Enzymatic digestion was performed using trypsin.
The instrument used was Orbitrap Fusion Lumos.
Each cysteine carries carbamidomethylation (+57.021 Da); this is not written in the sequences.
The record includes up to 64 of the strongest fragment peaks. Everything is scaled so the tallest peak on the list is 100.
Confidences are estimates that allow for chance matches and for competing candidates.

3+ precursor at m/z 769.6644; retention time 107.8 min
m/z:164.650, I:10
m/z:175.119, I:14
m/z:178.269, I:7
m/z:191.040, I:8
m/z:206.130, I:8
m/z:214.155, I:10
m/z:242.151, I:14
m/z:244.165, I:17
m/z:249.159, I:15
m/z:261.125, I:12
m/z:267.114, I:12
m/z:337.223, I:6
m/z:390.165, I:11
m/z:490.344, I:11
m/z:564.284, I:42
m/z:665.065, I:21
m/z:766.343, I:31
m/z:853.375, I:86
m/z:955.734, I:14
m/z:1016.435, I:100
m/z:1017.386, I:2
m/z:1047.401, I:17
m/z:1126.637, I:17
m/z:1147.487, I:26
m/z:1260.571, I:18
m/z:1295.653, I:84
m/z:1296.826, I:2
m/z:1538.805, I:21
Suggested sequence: M(ox)LEFESYMLMYSSDNQFR
Match confidence: very strong, 99%
Mods: oxidation on M1; Calculated mass: 2305.9694 Da; Share of listed intensity explained: 56%; Cleavages seen: 9 of 17; Protein match: Cytochrome c oxidase subunit 2 (COII, D8WYI2)
Fragment ions: 175.119 = y1 | 564.284 = y4 | 766.343 = y6 | 853.375 = y7 | 1016.435 = y8 | 1147.487 = y9 | 1260.571 = y10 | 261.125 = b2 | 390.165 = b3 | 1047.401 = b8